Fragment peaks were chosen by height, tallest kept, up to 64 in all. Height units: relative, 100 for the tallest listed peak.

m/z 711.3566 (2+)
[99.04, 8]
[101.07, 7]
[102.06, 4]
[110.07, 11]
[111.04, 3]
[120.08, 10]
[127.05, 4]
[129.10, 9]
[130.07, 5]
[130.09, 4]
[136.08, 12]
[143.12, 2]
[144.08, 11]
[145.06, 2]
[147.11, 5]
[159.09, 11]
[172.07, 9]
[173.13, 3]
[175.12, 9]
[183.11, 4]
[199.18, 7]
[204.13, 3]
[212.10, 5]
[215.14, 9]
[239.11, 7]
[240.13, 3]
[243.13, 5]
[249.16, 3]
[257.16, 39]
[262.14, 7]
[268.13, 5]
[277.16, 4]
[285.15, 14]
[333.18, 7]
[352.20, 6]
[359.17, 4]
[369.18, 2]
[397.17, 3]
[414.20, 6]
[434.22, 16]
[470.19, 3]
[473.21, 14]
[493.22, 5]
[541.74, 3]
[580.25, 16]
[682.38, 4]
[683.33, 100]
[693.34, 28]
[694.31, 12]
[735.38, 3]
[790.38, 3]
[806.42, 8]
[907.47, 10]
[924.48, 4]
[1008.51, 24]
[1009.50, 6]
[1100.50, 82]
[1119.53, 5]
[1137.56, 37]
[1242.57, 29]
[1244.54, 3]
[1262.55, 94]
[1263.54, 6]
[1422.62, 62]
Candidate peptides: {"(+57.02)-NLETTILSSC(+57.02)AR": "70%", "anything else": "30%"}
Precursor neutral mass: 1420.699 Da
Assignments:
175.12,y1
493.22,y4
580.25,y5
693.34,y6
806.42,y7
907.47,y8
1008.51,y9
1137.56,y10
172.07,b1
285.15,b2
414.20,b3
1119.53,y10-H2O
268.13,b2-NH3
397.17,b3-NH3
144.08,a1
257.16,a2
102.06,imm(E)

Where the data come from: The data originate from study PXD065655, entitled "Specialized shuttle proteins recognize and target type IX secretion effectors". Origin (species): Flavobacterium johnsoniae. The protease here was trypsin. The instrument was Q Exactive Plus. Processing: isotope clusters collapsed and converted to charge 1; other peaks left as measured.